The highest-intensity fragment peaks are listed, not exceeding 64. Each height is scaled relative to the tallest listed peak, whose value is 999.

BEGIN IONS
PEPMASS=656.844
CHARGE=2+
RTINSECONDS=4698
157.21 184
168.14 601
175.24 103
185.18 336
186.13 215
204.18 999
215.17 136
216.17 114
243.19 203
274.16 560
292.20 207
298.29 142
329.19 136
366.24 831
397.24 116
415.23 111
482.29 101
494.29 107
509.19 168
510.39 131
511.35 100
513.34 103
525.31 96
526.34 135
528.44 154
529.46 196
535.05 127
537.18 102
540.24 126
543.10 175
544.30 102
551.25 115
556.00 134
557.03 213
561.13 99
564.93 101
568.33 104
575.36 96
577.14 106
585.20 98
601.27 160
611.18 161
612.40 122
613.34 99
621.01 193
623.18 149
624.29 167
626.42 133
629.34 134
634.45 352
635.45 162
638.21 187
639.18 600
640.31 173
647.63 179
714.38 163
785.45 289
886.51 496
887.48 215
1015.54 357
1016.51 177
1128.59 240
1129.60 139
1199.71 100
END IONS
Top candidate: LALETALM(+31.99)YGAK (good)
Elemental formula: C58H97N13O19S
Calculated mass: 1311.6744 Da
Explained intensity: 25%
Bonds covered: 7 of 11
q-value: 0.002
Neutral mass: 1311.673 Da
Residues the ladder does not order: M8-K12
What each peak is: 886.51 is y8 | 1015.54 is y9 | 185.18 is b2 | 785.45 is y7 | 1128.59 is y10 | 887.48 is y8 M+1 | 157.21 is a2 | 1016.51 is y9 M+1 | 714.38 is y6 | 601.27 is y5 | 528.44 is b5 | 298.29 is b3 | 1129.60 is y10 M+1 | 564.93 is y10++ | 1199.71 is y11

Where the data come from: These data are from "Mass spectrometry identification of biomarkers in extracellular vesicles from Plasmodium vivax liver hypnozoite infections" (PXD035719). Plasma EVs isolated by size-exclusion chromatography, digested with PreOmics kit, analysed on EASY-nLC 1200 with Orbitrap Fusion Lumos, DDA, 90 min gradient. Conditions of this sample: material: plasma extracellular vesicles. Cleaved with trypsin. Tandem mass spectra were obtained on Orbitrap Fusion Lumos by means of HCD fragmentation. MS2 resolution: low (0.5 m/z tolerance).